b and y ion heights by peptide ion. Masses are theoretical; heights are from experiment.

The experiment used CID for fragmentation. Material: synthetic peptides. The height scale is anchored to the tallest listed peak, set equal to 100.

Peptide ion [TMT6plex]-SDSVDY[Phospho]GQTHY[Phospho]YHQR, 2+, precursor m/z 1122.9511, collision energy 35
[
(733.3566,100) b5,
(1512.5458,55) y10,
(432.2292,53) b2,
(1813.6731,34) y13,
(1084.4360,31) y7,
(603.2997,18) y4,
(846.3294,17) y5,
(618.3297,15) b4,
(976.3862,14) b6,
(983.3884,14) y6,
(1035.8953,14) b14^2,
(1269.5161,12) y9,
(903.3365,11) b12^2,
(907.3402,11) y13^2,
(1627.5726,11) y11,
(440.2365,10) y3,
(1033.4077,10) b7,
(1399.5729,10) b10,
(635.2617,9) y9^2,
(1642.6025,7) b11,
(1161.4663,6) b8,
(519.2612,5) b3,
(814.2900,4) y11^2,
(964.8536,4) y14^2,
(1805.6659,4) b12,
(317.2022,3) b1,
(1726.6411,3) y12,
(1942.7247,3) b13,
(821.8049,2) b11^2,
(863.8242,2) y12^2,
(971.8660,2) b13^2,
(1262.5139,1) b9,
(1928.7001,1) y14
]

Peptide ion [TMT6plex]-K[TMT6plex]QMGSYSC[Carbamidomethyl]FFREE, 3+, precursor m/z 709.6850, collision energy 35
[
(774.3912,100) b9^2,
(700.8570,81) b8^2,
(577.3256,68) b6^2,
(620.8417,65) b7^2,
(495.7940,57) b5^2,
(974.4036,57) y7,
(847.9254,51) b10^2,
(358.2470,49) b2^2,
(1281.5205,43) y10,
(452.2780,41) b4^2,
(423.7672,35) b3^2,
(580.2725,35) y4,
(587.4281,30) b1,
(887.3716,30) y6,
(294.2177,27) b1^2,
(727.3409,27) y5,
(903.5486,19) b4,
(1137.4669,19) y8,
(433.2041,16) y3,
(990.5807,16) b5,
(846.5272,14) b3,
(1412.5609,14) y11,
(569.2371,11) y8^2,
(1224.4990,11) y9,
(641.2639,8) y10^2,
(715.4867,8) b2,
(925.9760,8) b11^2,
(1540.6195,8) y12,
(444.1895,5) y6^2,
(487.7055,5) y7^2,
(612.7531,5) y9^2,
(1153.6440,5) b6,
(1240.6760,5) b7,
(770.8134,3) y12^2
]

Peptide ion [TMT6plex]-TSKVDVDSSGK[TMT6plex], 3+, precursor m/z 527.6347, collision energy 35
[
(433.2972,100) y2,
(722.3882,59) y5,
(520.3292,49) y3,
(607.3613,48) y4,
(487.7714,42) b7^2,
(430.2580,40) b6^2,
(574.8035,40) b9^2,
(380.7238,28) b5^2,
(376.2757,18) y1,
(760.4402,17) b5,
(645.4133,13) b4,
(546.3448,11) b3,
(411.2319,8) y6^2,
(821.4566,8) y6,
(468.7454,5) y7^2,
(518.2796,5) y8^2,
(304.1843,4) y4^2,
(331.2179,4) b1,
(603.3142,4) b10^2,
(859.5087,4) b6,
(323.2103,3) b4^2,
(936.4836,3) y7,
(361.6977,2) y5^2,
(418.2499,2) b2,
(974.5356,2) b7,
(188.6415,1) y1^2,
(217.1522,1) y2^2,
(273.6761,1) b3^2,
(582.3271,1) y9^2
]

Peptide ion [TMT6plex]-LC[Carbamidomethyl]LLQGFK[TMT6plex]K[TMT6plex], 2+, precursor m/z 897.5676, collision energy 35
[
(937.6235,100) y4,
(857.5116,68) b5,
(729.4531,57) b4,
(1178.7661,52) y6,
(733.5336,49) y2,
(503.2849,46) b2,
(616.3690,44) b3,
(1065.6821,40) y5,
(726.4441,37) y8^2,
(1451.8809,31) y8,
(376.2757,30) y1,
(880.6021,27) y3,
(343.2543,24) b1,
(1418.8594,23) b8,
(709.9333,22) b8^2,
(1291.8502,22) y7,
(914.5331,17) b6,
(1061.6016,17) b7,
(589.8867,13) y6^2,
(646.4288,8) y7^2,
(469.3154,7) y4^2,
(533.3447,5) y5^2
]

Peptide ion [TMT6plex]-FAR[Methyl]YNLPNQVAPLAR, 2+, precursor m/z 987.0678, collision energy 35
[
(965.5527,100) y9,
(759.4249,69) b11^2,
(674.3722,54) b9^2,
(1517.8427,43) b11,
(900.0119,32) b14^2,
(1355.7430,31) y12,
(864.4933,28) b13^2,
(895.4988,28) b5,
(1799.0166,27) b14,
(1078.6367,26) y10,
(1008.5828,24) b6,
(456.2929,22) y4,
(723.9064,22) b10^2,
(1192.6797,20) y11,
(754.4570,16) y7,
(1446.8055,16) b10,
(798.9521,14) y14^2,
(377.2386,11) b1,
(448.2757,10) b2,
(618.3925,10) b3,
(1347.7371,10) b9,
(527.3300,9) y5,
(763.4335,8) y13^2,
(610.3429,7) b8^2,
(626.3984,7) y6,
(781.4558,6) b4,
(1219.6785,6) b8,
(1727.9795,6) b13,
(868.4999,5) y8,
(1105.6356,4) b7,
(678.3751,3) y12^2,
(1596.8969,3) y14,
(359.2401,2) y3,
(553.3214,2) b7^2,
(596.8435,2) y11^2,
(1525.8597,2) y13,
(1614.8954,2) b12,
(539.8220,1) y10^2
]